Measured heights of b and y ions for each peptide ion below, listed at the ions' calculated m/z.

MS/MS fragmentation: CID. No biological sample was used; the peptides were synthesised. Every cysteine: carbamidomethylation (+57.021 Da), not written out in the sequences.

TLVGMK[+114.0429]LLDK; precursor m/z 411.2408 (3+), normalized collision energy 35
147.113 1 y1
188.116 2 y3++
215.139 12 b2
262.140 3 y2
314.207 2 b3
365.727 2 y5++
375.224 4 y3
431.247 2 y6++
459.758 11 y7++
485.791 1 b8++
488.308 4 y4
502.269 1 b5
509.292 100 y8++
543.305 1 b9++
565.834 2 y9++

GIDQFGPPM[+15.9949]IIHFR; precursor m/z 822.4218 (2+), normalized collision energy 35
286.140 5 b3
322.187 23 y2
459.246 55 y3
513.781 23 y8++
542.292 14 y9++
561.267 18 b5
572.330 23 y4
615.826 9 y10++
618.288 36 b6
679.856 32 y11++
685.414 18 y5
715.341 14 b7
735.366 14 b13++
737.369 82 y12++
793.911 73 y13++
832.450 5 y6
929.503 14 y7
959.429 5 b9
1026.555 86 y8
1072.513 14 b10
1083.577 100 y9
1185.597 23 b11
1230.645 23 y10
1322.656 14 b12
1469.725 18 b13

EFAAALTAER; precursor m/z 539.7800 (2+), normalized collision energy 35
175.119 5 y1
277.118 9 b2
304.162 14 y2
348.155 6 b3
366.206 2 y7++
375.199 40 y3
401.725 15 y8++
419.193 8 b4
475.259 5 y9++
476.246 100 y4
490.230 17 b5
589.330 86 y5
603.314 14 b6
660.367 64 y6
704.361 8 b7
731.405 24 y7
775.398 2 b8
802.442 23 y8
904.441 3 b9

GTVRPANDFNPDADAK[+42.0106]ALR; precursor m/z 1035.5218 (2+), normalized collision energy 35
359.240 1 y3
414.246 8 b4
499.767 1 y9++
529.346 3 y4
582.336 2 b6
600.383 100 y5
696.379 4 b7
715.410 5 y6
786.447 88 y7
811.406 96 b8
828.902 4 y15++
856.405 2 b16++
901.474 3 y8
906.953 3 y16++
956.487 3 y17++
958.474 4 b9
998.527 22 y9
1007.011 2 y18++
1072.517 14 b10
1112.569 5 y10
1169.570 1 b11
1259.638 87 y11
1284.597 79 b12
1355.634 4 b13
1374.665 5 y12
1470.661 72 b14
1488.708 2 y13
1541.698 4 b15
1559.745 3 y14
1656.798 14 y15
1711.803 2 b16
1782.841 2 b17
1895.925 5 b18